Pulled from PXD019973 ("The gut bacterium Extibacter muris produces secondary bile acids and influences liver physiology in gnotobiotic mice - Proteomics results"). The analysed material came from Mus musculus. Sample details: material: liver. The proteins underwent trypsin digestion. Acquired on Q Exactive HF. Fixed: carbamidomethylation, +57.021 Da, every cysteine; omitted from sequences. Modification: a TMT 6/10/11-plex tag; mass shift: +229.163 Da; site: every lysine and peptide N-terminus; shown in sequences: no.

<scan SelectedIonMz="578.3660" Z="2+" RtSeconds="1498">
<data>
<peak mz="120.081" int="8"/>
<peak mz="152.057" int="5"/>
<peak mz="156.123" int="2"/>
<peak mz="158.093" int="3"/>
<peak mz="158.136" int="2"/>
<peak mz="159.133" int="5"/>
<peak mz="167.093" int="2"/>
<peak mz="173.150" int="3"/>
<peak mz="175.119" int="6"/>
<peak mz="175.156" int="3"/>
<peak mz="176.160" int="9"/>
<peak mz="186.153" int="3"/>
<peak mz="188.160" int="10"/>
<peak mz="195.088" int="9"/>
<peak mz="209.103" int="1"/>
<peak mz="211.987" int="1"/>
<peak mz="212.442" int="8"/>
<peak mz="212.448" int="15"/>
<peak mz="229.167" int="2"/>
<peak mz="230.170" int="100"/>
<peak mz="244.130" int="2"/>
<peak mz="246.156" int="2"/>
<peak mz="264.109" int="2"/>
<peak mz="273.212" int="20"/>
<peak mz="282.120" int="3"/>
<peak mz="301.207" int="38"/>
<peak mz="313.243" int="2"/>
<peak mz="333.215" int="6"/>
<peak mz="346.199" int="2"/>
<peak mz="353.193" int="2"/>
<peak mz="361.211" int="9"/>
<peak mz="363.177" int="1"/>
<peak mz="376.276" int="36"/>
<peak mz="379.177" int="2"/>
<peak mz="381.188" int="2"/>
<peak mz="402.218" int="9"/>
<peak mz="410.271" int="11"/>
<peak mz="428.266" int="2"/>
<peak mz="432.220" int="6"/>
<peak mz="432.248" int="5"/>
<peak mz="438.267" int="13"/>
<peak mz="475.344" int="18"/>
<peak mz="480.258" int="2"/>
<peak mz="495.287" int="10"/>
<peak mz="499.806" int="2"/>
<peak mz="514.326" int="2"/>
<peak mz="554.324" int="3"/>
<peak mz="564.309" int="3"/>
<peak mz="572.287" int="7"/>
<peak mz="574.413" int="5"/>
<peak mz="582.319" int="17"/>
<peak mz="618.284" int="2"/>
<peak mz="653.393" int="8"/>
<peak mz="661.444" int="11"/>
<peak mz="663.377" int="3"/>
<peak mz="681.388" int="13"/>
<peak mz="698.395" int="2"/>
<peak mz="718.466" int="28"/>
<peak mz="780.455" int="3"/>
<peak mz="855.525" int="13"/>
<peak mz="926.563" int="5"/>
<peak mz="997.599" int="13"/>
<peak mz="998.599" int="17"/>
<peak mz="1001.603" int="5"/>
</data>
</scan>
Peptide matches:
- AHGSVVK: very high, 99%
Modifications: only the fixed ones; Chemical formula: C46[13C]8H92N12[15N]2O13; Protein's organism: Mus musculus
Assigned peaks:
230.170 → tag ion
301.207 → b1
376.276 → y1
718.466 → y5
273.212 → a1
475.344 → y2
582.319 → b4
681.388 → b5
855.525 → y6
438.267 → b2
410.271 → a2
661.444 → y4
495.287 → b3
195.088 → internal HG
653.393 → a5
574.413 → y3
554.324 → a4
780.455 → b6
663.377 → b5-H2O
282.120 → internal HGS
564.309 → b4-H2O
167.093 → internal HG-CO
428.266 → y6^2
381.188 → internal HGSV
264.109 → internal HGS-H2O
244.130 → internal GSV